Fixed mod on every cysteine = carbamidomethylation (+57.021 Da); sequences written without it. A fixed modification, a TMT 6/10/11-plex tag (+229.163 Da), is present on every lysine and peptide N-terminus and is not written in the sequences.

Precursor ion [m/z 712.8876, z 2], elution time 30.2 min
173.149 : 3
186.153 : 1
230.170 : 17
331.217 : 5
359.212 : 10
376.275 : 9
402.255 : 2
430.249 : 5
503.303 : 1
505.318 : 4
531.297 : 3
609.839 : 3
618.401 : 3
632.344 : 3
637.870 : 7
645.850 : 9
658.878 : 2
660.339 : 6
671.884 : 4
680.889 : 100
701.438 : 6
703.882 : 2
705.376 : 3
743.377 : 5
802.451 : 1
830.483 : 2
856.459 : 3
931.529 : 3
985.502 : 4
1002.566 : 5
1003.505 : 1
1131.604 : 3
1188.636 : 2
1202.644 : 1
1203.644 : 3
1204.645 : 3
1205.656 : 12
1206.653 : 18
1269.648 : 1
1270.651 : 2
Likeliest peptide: EATEM[Oxidation]LEK, 99%
Modifications: oxidation on M5
Molecular formula: C55[13C]8H107N11[15N]2O21S
Precursor error: -1.9 ppm
Backbone bonds with an ion: 7 of 7
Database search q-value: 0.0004
Protein match: Signal transducing adaptor family member 1 (Stap1, A0ABK0LV17)
Measured neutral mass: 1423.761 Da
Assignments: {"230.17": "cleaved tag", "331.22": "a1", "359.21": "b1", "376.28": "y1", "402.26": "a2", "430.25": "b2", "503.30": "a3", "505.32": "y2", "531.30": "b3", "618.40": "y3", "632.34": "a4", "660.34": "b4", "680.89": "precursor-CH4SO(2+)", "701.44": "y4-CH4SO", "703.88": "precursor-H2O(2+)", "743.38": "b5-CH4SO", "830.48": "y5-CH4SO", "856.46": "b6-CH4SO", "931.53": "y6-CH4SO", "985.50": "b7-CH4SO", "1002.57": "y7-CH4SO"}

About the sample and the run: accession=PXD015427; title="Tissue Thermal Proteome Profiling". The sample originates from Rattus norvegicus. The protease here was trypsin. Instrument used: Q Exactive. Fragmentation used: HCD.